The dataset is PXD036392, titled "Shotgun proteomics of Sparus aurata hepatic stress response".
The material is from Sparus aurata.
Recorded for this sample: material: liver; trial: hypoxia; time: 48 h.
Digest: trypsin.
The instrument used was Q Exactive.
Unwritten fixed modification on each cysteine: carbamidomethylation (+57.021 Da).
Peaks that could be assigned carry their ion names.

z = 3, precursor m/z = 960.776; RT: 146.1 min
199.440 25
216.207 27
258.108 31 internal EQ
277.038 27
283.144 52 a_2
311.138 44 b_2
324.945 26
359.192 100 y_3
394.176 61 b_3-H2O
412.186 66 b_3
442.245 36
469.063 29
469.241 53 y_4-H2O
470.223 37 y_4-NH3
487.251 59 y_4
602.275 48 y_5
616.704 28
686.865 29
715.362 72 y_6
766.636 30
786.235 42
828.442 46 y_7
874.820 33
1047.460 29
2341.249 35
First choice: YFTFPYQDMTLEQEMQLLDQPDK 90%
Mods: none | Calculated mass: 2879.3034 Da | Intensity explained: 63% | Bond coverage: 7 of 22 | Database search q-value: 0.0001 | Taxon: Sparus aurata | Precursor neutral mass: 2879.306 Da